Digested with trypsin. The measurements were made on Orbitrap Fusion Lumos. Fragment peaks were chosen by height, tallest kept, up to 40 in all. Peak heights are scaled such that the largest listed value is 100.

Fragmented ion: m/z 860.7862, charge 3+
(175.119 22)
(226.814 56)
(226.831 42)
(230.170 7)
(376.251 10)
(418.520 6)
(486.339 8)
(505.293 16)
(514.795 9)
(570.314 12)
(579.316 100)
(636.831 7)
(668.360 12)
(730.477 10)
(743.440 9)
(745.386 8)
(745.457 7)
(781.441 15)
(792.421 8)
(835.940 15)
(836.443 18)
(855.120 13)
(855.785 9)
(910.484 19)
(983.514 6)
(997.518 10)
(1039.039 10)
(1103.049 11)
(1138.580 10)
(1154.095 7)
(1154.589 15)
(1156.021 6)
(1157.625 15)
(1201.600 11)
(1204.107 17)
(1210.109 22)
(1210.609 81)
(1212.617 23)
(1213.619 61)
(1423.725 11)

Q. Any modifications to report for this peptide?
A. Yes. What should be reported: a TMTpro tag on the N-terminus.

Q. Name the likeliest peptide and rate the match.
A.
1. [+304.2071]-AEYLESPTIDEREQEVLVR (0.99)

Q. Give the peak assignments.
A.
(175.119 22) [y(1)]
(226.814 56) [unknown]
(226.831 42) [unknown]
(230.170 7) [unknown]
(376.251 10) [b(1)]
(418.520 6) [unknown]
(486.339 8) [y(4)]
(505.293 16) [b(2)]
(514.795 9) [y(8)(2+)]
(570.314 12) [y(9)-18(2+)]
(579.316 100) [y(9)(2+)]
(636.831 7) [y(10)(2+)]
(668.360 12) [b(3)]
(730.477 10) [unknown]
(743.440 9) [y(6)]
(745.386 8) [unknown]
(745.457 7) [unknown]
(781.441 15) [b(4)]
(792.421 8) [y(13)(2+)]
(835.940 15) [y(14)(2+)]
(836.443 18) [y(14)(2+) iso1]
(855.120 13) [unknown]
(855.785 9) [unknown]
(910.484 19) [b(5)]
(983.514 6) [unknown]
(997.518 10) [b(6)]
(1039.039 10) [unknown]
(1103.049 11) [y(18)(2+)]
(1138.580 10) [unknown]
(1154.095 7) [b(17)(2+)]
(1154.589 15) [b(17)(2+) iso1]
(1156.021 6) [unknown]
(1157.625 15) [y(9)]
(1201.600 11) [unknown]
(1204.107 17) [unknown]
(1210.109 22) [unknown]
(1210.609 81) [unknown]
(1212.617 23) [unknown]
(1213.619 61) [unknown]
(1423.725 11) [b(10)]